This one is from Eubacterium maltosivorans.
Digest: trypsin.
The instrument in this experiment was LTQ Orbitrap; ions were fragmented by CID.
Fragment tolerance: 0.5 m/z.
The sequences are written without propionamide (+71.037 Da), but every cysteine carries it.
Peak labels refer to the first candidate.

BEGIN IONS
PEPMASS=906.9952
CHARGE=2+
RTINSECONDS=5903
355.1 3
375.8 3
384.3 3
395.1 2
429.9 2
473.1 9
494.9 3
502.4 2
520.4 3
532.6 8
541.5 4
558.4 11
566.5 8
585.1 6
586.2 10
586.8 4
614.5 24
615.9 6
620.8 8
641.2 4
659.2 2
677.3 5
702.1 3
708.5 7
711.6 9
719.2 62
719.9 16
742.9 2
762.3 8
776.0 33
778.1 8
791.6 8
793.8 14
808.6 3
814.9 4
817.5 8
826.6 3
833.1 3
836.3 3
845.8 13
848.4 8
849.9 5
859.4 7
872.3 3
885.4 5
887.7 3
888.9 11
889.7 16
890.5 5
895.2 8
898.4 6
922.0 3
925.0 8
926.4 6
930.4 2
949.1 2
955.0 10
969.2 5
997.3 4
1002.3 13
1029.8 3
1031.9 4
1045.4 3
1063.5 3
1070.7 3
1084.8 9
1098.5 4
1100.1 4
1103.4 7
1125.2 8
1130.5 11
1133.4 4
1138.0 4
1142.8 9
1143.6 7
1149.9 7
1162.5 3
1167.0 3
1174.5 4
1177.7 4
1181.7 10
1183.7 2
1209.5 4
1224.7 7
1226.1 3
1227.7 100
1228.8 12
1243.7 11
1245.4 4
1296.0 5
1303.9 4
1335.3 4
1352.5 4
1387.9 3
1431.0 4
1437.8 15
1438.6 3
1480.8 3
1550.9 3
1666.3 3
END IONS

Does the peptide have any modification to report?
No modifications to list.

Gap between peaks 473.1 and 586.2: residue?
The gap comes to 113.1. The residue that fits is leucine or isoleucine (L/I), residue mass 113.1.

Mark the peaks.
817.5 y7; 1002.3 y9; 1130.5 y10; 1227.7 y11; 614.5 y11²⁺; 1437.8 y13; 719.2 y13²⁺; 1550.9 y14; 776.0 y14²⁺; 473.1 b4; 586.2 b5; 848.4 y15-H2O²⁺; 558.4 a5; 1228.8 y11 isotope; 1438.6 y13 isotope

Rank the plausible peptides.
VYLPIPQNADQISNIK (confidence 99%)

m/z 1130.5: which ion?
You are looking at y10 at m/z 1130.5, which corresponds to the last 10 residues (QNADQISNIK), charge 1+.